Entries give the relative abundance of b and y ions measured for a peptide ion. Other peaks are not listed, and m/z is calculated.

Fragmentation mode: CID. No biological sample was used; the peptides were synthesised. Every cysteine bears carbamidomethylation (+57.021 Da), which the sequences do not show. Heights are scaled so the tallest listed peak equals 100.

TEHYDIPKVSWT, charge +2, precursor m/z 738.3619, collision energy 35
231.0975(0.3) (b2)
306.1448(5.6) (y2)
368.1565(14.3) (b3)
393.1768(1.5) (y3)
428.6954(0.1) (b7^2)
473.2556(0.4) (y8^2)
492.2453(1.8) (y4)
531.2198(11.3) (b4)
542.2771(2.8) (b9^2)
554.7873(1.5) (y9^2)
585.7931(4.2) (b10^2)
620.3402(4.1) (y5)
623.3168(100.0) (y10^2)
646.2467(25.8) (b5)
678.8328(27.3) (b11^2)
687.8381(5.5) (y11^2)
717.3930(64.3) (y6)
759.3308(74.2) (b6)
830.4771(15.9) (y7)
856.3835(2.9) (b7)
945.5040(22.1) (y8)
984.4785(3.3) (b8)
1083.5470(10.6) (b9)
1108.5674(20.4) (y9)
1170.5790(8.2) (b10)
1245.6262(1.4) (y10)
1356.6583(0.8) (b11)
1374.6688(0.1) (y11)

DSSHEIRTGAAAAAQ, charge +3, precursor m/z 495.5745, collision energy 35
147.0764(5.4) (y1)
203.0663(0.1) (b2)
214.0822(0.1) (b4^2)
218.1135(4.8) (y2)
278.6035(0.1) (b5^2)
289.1506(0.8) (y3)
290.0983(0.1) (b3)
360.1878(0.2) (y4)
408.7198(0.1) (y9^2)
413.1961(0.3) (b7^2)
427.1572(0.2) (b4)
431.2249(0.1) (y5)
463.7200(0.4) (b8^2)
465.2618(0.3) (y10^2)
527.7493(0.9) (b10^2)
529.7831(0.1) (y11^2)
556.1998(0.3) (b5)
563.2678(1.5) (b11^2)
598.7864(9.8) (b12^2)
634.3049(40.4) (b13^2)
641.8286(0.1) (y13^2)
669.8235(100.0) (b14^2)
685.3445(0.1) (y14^2)
825.3849(0.1) (b7)
983.4541(0.1) (b9)
1054.4912(0.1) (b10)
1125.5283(0.1) (b11)
1267.6025(0.1) (b13)

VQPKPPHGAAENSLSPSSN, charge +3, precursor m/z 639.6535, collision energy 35
220.0928(2.1) (y2)
227.1446(0.1) (b4^2)
228.1343(4.7) (b2)
307.1248(0.5) (y3)
324.1974(0.1) (b6^2)
392.7269(0.3) (b7^2)
404.1776(32.5) (y4)
421.2376(0.1) (b8^2)
453.2820(0.1) (b4)
491.2096(10.5) (y5)
492.2747(3.4) (b10^2)
550.3348(0.1) (b5)
604.2937(0.5) (y6)
613.8174(1.6) (b12^2)
657.3335(1.0) (b13^2)
691.3257(0.8) (y7)
713.8755(23.9) (b14^2)
757.3915(100.0) (b15^2)
784.4464(0.1) (b7)
805.9179(0.5) (b16^2)
841.4679(0.7) (b8)
845.4132(44.0) (y17^2)
849.4339(14.9) (b17^2)
892.9500(26.8) (b18^2)
909.4424(0.1) (y18^2)
912.5050(0.1) (b9)
934.4113(0.1) (y9)
983.5421(0.1) (b10)
1005.4484(0.3) (y10)
1133.5070(0.4) (y12)
1226.6277(0.1) (b12)

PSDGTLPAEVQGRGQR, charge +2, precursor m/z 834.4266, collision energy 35
300.1190(0.9) (b3)
303.1775(0.3) (y2)
357.1405(0.6) (b4)
360.1990(2.0) (y3)
458.1881(0.5) (b5)
465.2492(0.2) (y8^2)
516.3001(0.4) (y4)
549.2941(4.1) (y10^2)
571.2722(1.2) (b6)
573.3216(0.9) (y5)
605.8362(2.8) (y11^2)
654.8307(0.4) (b13^2)
656.3600(1.2) (y12^2)
668.3250(0.8) (b7)
683.3415(0.3) (b14^2)
684.8707(100.0) (y13^2)
701.3801(0.8) (y6)
739.3621(0.4) (b8)
742.3842(7.3) (y14^2)
747.3708(0.9) (b15^2)
785.9003(1.5) (y15^2)
800.4485(6.5) (y7)
868.4047(1.2) (b9)
929.4911(0.3) (y8)
967.4731(0.4) (b10)
1000.5283(0.4) (y9)
1095.5317(0.2) (b11)
1097.5811(3.8) (y10)
1152.5531(0.2) (b12)
1210.6650(0.4) (y11)
1308.6543(1.4) (b13)
1311.7128(0.1) (y12)
1365.6757(0.5) (b14)
1483.7612(0.1) (y14)
1493.7343(2.7) (b15)

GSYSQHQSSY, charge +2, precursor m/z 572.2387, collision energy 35
182.0812(16.8) (y1)
269.1132(18.1) (y2)
395.1561(3.1) (b4)
438.1858(20.4) (b8^2)
481.7018(100.0) (b9^2)
484.2038(16.6) (y4)
500.2120(44.7) (y8^2)
523.2147(35.7) (b5)
621.2627(34.2) (y5)
660.2736(38.8) (b6)
749.3213(3.1) (y6)
788.3322(24.6) (b7)
836.3533(52.1) (y7)
875.3642(37.1) (b8)
962.3962(52.9) (b9)
999.4166(10.1) (y8)

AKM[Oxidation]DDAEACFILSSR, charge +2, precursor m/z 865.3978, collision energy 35
262.1510(3.5) (y2)
347.1747(1.5) (b3)
349.1830(21.9) (y3)
389.1578(0.4) (b7^2)
441.7287(0.8) (y7^2)
462.2017(44.4) (b4)
462.2671(44.4) (y4)
477.2473(0.1) (y8^2)
504.6917(0.1) (b9^2)
575.3511(22.4) (y5)
577.2286(33.7) (b5)
577.2872(33.7) (y10^2)
578.2259(6.0) (b10^2)
634.7679(0.2) (b11^2)
634.8006(0.2) (y11^2)
648.2657(8.3) (b6)
691.3099(0.2) (b12^2)
692.3141(1.5) (y12^2)
722.4196(25.6) (y6)
734.8260(2.5) (b13^2)
765.8318(9.8) (y13^2)
777.3083(22.1) (b7)
778.3420(2.9) (b14^2)
829.8793(18.8) (y14^2)
848.3455(27.2) (b8)
882.4502(47.0) (y7)
953.4873(82.7) (y8)
1008.3761(7.8) (b9)
1082.5299(47.5) (y9)
1153.5670(100.0) (y10)
1155.4446(9.9) (b10)
1268.5286(59.5) (b11)
1268.5940(59.5) (y11)
1381.6127(22.5) (b12)
1383.6208(30.4) (y12)
1468.6447(4.6) (b13)
1530.6562(30.3) (y13)
1555.6768(4.2) (b14)

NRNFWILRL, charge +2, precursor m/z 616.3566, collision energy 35
257.6892(0.5) (y4^2)
271.1513(27.9) (b2)
288.2030(8.4) (y2)
350.7289(4.2) (y5^2)
359.6746(3.6) (b5^2)
385.1942(10.0) (b3)
401.2871(13.9) (y3)
416.2166(3.9) (b6^2)
424.2631(0.7) (y6^2)
472.7587(2.8) (b7^2)
481.2845(2.7) (y7^2)
514.3712(17.5) (y4)
532.2626(15.7) (b4)
550.8093(100.0) (b8^2)
559.3351(9.4) (y8^2)
700.4504(22.3) (y5)
718.3420(17.7) (b5)
831.4260(36.8) (b6)
847.5189(16.3) (y6)
944.5101(33.5) (b7)
961.5618(33.2) (y7)
1100.6112(1.9) (b8)
1117.6630(0.3) (y8)

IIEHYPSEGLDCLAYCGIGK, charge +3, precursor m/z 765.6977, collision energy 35
227.1754(0.4) (b2)
267.6389(0.2) (y5^2)
317.2183(3.4) (y3)
349.1705(0.8) (y6^2)
356.2180(0.8) (b3)
374.2398(13.1) (y4)
377.2001(0.1) (b6^2)
384.6891(0.6) (y7^2)
441.2311(1.6) (y8^2)
485.2375(1.5) (b8^2)
493.2769(0.7) (b4)
513.7482(2.0) (b9^2)
521.2465(6.2) (y9^2)
534.2704(26.2) (y5)
570.2902(7.4) (b10^2)
578.7599(5.8) (y10^2)
627.8037(11.2) (b11^2)
635.3019(1.8) (y11^2)
656.3402(3.6) (b5)
663.8127(2.3) (y12^2)
697.3338(54.2) (y6)
707.8190(25.9) (b12^2)
728.3340(2.4) (y13^2)
753.3930(2.7) (b6)
768.3709(0.3) (y7)
799.8796(42.7) (b14^2)
820.3763(1.8) (y15^2)
840.4250(1.4) (b7)
881.4113(34.6) (b15^2)
881.4550(34.6) (y8)
901.9080(0.2) (y16^2)
961.4266(18.4) (b16^2)
969.4677(2.3) (b8)
970.4375(2.2) (y17^2)
989.9373(9.8) (b17^2)
1026.4891(4.7) (b9)
1041.4856(6.9) (y9)
1046.4794(100.0) (b18^2)
1074.9901(18.2) (b19^2)
1091.5009(0.1) (y19^2)
1139.5731(5.8) (b10)
1156.5126(5.6) (y10)
1254.6001(4.1) (b11)
1269.5966(0.3) (y11)
1326.6180(0.1) (y12)
1414.6307(1.2) (b12)
1527.7148(0.2) (b13)
1598.7520(0.4) (b14)

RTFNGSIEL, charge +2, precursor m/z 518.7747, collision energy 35
258.1561(0.9) (b2)
260.1373(0.2) (b4^2)
261.1445(16.9) (y2)
288.6481(0.2) (b5^2)
332.1641(1.0) (b6^2)
374.2286(5.5) (y3)
388.7061(9.6) (b7^2)
405.2245(3.9) (b3)
453.2274(100.0) (b8^2)
461.2606(1.3) (y4)
518.2820(0.1) (y5)
519.2674(0.2) (b4)
576.2889(2.4) (b5)
632.3250(2.4) (y6)
663.3209(15.6) (b6)
776.4050(79.5) (b7)
779.3934(0.7) (y7)
880.4411(0.1) (y8)
905.4476(46.2) (b8)

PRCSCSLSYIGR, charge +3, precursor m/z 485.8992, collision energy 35
173.1159(2.4) (y3^2)
175.1190(2.8) (y1)
232.1404(9.2) (y2)
251.1156(4.4) (b4^2)
254.1611(3.1) (b2)
254.6475(3.1) (y4^2)
298.1635(7.8) (y5^2)
331.1309(5.4) (b5^2)
345.2245(29.2) (y3)
354.7056(4.7) (y6^2)
374.6469(14.6) (b6^2)
398.2216(3.1) (y7^2)
414.1918(10.0) (b3)
431.1889(41.6) (b7^2)
474.7049(28.4) (b8^2)
478.2369(4.2) (y8^2)
501.2238(3.3) (b4)
508.2878(35.8) (y4)
521.7529(0.1) (y9^2)
556.2366(9.4) (b9^2)
595.3198(100.0) (y5)
601.7682(3.2) (y10^2)
612.7786(8.1) (b10^2)
641.2894(3.8) (b11^2)
661.2545(6.1) (b5)
679.8188(2.0) (y11^2)
708.4039(9.2) (y6)
748.2865(9.3) (b6)
795.4359(6.1) (y7)
861.3705(6.3) (b7)
948.4026(0.8) (b8)
955.4666(0.2) (y8)
1111.4659(0.1) (b9)

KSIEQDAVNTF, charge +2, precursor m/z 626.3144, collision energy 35
216.1343(5.1) (b2)
267.1339(11.6) (y2)
329.2183(1.4) (b3)
351.1768(0.2) (b6^2)
381.1768(11.5) (y3)
386.6954(0.6) (b7^2)
436.2296(0.9) (b8^2)
458.2609(4.0) (b4)
480.2453(4.5) (y4)
493.2511(4.3) (b9^2)
543.7749(100.0) (b10^2)
551.2824(1.9) (y5)
586.3195(6.6) (b5)
666.3093(2.4) (y6)
701.3464(4.1) (b6)
772.3835(10.5) (b7)
794.3679(2.6) (y7)
871.4520(50.9) (b8)
923.4105(2.1) (y8)
985.4949(24.0) (b9)
1036.4945(0.3) (y9)
1086.5426(5.8) (b10)
1123.5266(0.1) (y10)

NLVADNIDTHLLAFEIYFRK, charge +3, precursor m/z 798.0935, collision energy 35
228.1343(10.2) (b2)
303.2139(2.8) (y2)
327.2027(100.0) (b3)
363.7185(6.1) (y5^2)
398.2398(9.7) (b4)
428.2398(4.2) (y6^2)
450.2823(7.1) (y3)
501.7740(5.9) (y7^2)
513.2667(8.6) (b5)
537.2925(2.7) (y8^2)
593.8346(3.8) (y9^2)
603.8093(3.5) (b11^2)
613.3456(9.0) (y4)
627.3097(10.4) (b6)
650.3766(3.9) (y10^2)
660.3513(7.1) (b12^2)
718.9061(6.7) (y11^2)
726.4297(26.0) (y5)
740.3937(19.8) (b7)
769.4041(51.9) (b14^2)
769.4299(51.9) (y12^2)
826.9434(88.0) (y13^2)
833.9254(11.1) (b15^2)
855.4207(11.5) (b8)
855.4723(11.5) (y6)
883.4854(52.5) (y14^2)
956.4683(3.2) (b9)
1002.5407(12.8) (y7)
1073.5779(22.4) (y8)
1093.5272(2.5) (b10)
1123.5839(21.8) (b19^2)
1139.6151(7.0) (y19^2)
1186.6619(2.2) (y9)
1206.6113(2.6) (b11)
1319.6954(7.0) (b12)
1390.7325(3.8) (b13)
1537.8009(1.9) (b14)
1537.8525(1.9) (y12)
1666.8435(0.4) (b15)

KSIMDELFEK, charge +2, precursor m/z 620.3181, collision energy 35
216.1343(3.1) (b2)
276.1554(6.3) (y2)
288.1465(0.4) (b5^2)
329.2183(2.7) (b3)
333.1789(0.3) (y5^2)
409.2098(0.7) (b7^2)
423.2238(11.2) (y3)
456.2126(0.8) (y7^2)
460.2588(4.3) (b4)
482.7440(1.6) (b8^2)
512.7546(1.5) (y8^2)
536.3079(16.3) (y4)
547.2653(2.1) (b9^2)
556.2706(2.4) (y9^2)
575.2858(21.3) (b5)
665.3505(33.8) (y5)
704.3284(7.9) (b6)
780.3774(27.2) (y6)
817.4124(12.8) (b7)
911.4179(36.8) (y7)
964.4808(15.3) (b8)
1024.5020(32.7) (y8)
1093.5234(30.9) (b9)
1111.5339(100.0) (y9)